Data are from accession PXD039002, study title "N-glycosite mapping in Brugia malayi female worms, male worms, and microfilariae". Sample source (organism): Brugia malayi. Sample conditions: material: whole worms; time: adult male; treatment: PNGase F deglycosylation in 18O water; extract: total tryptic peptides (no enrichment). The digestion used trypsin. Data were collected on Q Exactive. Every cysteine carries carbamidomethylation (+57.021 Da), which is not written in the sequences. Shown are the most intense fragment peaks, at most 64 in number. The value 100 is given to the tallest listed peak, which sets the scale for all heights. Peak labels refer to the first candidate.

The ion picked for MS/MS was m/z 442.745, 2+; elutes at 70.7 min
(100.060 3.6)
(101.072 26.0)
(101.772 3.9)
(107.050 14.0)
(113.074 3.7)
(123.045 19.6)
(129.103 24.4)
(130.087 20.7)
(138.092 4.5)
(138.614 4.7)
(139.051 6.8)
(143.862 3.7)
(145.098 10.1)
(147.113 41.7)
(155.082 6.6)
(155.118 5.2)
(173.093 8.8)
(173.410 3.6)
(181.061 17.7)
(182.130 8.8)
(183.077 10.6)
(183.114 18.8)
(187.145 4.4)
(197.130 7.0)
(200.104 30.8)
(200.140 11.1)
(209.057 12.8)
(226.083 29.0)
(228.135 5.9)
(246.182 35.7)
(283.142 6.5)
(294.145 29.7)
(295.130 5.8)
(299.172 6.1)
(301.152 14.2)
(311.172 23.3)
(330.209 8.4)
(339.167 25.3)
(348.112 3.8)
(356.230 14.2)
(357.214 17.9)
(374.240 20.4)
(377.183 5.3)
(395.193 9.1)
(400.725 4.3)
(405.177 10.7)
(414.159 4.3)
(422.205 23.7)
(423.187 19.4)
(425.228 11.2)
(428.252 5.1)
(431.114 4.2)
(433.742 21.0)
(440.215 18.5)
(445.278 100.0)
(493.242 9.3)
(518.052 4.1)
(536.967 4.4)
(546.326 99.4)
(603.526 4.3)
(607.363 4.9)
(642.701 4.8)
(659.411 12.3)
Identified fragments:
Q immonium	101.07
y1-H2O	129.10
y1-NH3	130.09
int. TA-CO	145.10
y1	147.11
int. TA-H2O	155.08
int. TA	173.09
int. AQ	200.10
int. NL-CO	200.14
b2-NH3	209.06
b2	226.08
int. NL	228.14
y2	246.18
int. TAQ-H2O	283.14
int. AQV	299.17
int. TAQ	301.15
a3	311.17
y6 2+	330.21
b3	339.17
y3-H2O	356.23
y3-NH3	357.21
y3	374.24
b4-H2O	422.21
b4-NH3	423.19
y4-NH3	428.25
precursor-H2O 2+	433.74
b4	440.22
y4	445.28
b5-H2O	493.24
y5	546.33
y6	659.41
Candidates:
  [Gln->pyro-Glu]-QNLTAQVK 99%
Mods: cyclisation to pyroglutamate on the N-terminus
Calculated monoisotopic mass: 883.4763 Da
Intensity explained: 74%
Bonds covered: 6 of 7
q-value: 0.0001
Order taken from the database: Q1-N2